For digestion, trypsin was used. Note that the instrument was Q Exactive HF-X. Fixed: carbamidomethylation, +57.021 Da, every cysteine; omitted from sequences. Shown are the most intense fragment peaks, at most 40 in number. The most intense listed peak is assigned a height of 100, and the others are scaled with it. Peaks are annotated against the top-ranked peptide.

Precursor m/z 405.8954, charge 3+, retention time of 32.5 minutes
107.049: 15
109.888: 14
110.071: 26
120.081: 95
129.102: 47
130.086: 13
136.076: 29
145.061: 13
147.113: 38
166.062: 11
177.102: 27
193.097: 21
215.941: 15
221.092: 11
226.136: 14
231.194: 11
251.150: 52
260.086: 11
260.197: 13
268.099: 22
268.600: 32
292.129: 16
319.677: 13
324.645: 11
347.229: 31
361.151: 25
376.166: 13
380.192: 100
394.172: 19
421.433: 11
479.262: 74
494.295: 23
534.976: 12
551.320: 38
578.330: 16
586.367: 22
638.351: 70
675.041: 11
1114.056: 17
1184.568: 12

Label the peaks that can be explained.
  147.11 y1
  260.20 y2
  347.23 y3
  494.30 y4
  551.32 y5
  638.35 y6
  319.68 y6^2
  251.15 b2
  380.19 b3
  479.26 b4
  578.33 b5
  129.10 y1-H2O
  130.09 y1-NH3
  145.06 SG internal
  292.13 SGF internal
  110.07 imm(H)
  120.08 imm(F)

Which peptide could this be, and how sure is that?
1. LHEVVSGFSLK - 99%

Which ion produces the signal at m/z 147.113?
The ion at m/z 147.113 is y1, corresponding to the last residue (K), charge 1+.

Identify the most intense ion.
It is b3 at m/z 380.192: the first 3 residues (LHE), charge 1+.